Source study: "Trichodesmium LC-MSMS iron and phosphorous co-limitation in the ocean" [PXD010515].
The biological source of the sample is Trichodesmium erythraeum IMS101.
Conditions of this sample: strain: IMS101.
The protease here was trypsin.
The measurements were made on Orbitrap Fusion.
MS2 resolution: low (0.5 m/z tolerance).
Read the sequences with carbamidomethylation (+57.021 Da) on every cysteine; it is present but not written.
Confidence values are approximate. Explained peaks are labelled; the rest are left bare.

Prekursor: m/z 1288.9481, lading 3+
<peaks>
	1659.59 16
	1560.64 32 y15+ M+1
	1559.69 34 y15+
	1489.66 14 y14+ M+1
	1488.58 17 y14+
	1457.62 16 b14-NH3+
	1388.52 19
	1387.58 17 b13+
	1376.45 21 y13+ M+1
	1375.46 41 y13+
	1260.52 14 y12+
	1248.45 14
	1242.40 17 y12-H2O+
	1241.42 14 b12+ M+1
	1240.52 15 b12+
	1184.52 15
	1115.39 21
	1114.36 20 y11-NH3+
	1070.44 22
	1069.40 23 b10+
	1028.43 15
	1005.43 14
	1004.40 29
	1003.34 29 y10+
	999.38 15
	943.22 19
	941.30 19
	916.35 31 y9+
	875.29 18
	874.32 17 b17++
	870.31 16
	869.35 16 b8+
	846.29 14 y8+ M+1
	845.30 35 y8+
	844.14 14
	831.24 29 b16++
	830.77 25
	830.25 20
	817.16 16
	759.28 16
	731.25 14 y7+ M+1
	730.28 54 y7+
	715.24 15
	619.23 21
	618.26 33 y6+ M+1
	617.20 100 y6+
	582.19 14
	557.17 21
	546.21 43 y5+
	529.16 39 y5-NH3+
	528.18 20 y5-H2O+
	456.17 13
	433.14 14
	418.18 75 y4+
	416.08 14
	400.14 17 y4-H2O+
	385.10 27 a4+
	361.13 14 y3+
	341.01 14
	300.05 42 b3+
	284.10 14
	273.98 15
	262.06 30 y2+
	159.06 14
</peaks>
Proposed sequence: IADIGYVHAENGFSADSCSVLVALDEQSADIAQGVDK 0.99
Modified residues: only the fixed ones
Formula: C165H258N44O61S
Calculated mass: 3863.8160 Da
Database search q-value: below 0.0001
Protein's organism: Trichodesmium erythraeum
Measured neutral mass: 3863.822 Da